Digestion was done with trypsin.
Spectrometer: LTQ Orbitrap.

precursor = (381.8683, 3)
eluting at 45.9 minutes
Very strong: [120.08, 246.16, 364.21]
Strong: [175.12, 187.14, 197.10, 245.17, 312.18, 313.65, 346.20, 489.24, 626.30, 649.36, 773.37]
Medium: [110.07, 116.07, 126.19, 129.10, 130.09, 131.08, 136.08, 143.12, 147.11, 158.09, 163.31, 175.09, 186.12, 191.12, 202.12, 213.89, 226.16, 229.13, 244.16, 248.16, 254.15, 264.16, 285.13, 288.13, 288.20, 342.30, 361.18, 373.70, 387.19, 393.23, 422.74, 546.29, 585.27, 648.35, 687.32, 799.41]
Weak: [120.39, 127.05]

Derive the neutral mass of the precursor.
1142.583 Da; that is (m/z − 1.00728) times 3.

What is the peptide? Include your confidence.
VGTLFHQDAR, 99%

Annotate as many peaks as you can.
110.07 is imm H | 120.08 is imm F | 129.10 is a2 | 158.09 is y1-NH3 | 175.12 is y1 | 229.13 is y2-NH3 | 246.16 is y2 | 285.13 is int FH | 313.65 is y5^2 | 361.18 is y3 | 387.19 is y6^2 | 489.24 is y4 | 626.30 is y5 | 773.37 is y6

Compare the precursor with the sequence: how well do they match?
theoretical_mz=381.8684; error=-0.2 ppm.

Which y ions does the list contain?
y1, y2, y3, y4, y5 and y6.

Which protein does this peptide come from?
Delta-1-pyrroline-5-carboxylate synthase A (P5CSA, P54887), residues 276 to 285 (other genes whose proteins hold it: 3).

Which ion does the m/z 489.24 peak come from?
m/z 489.24 represents y4, namely the last 4 residues (QDAR), charge 1+.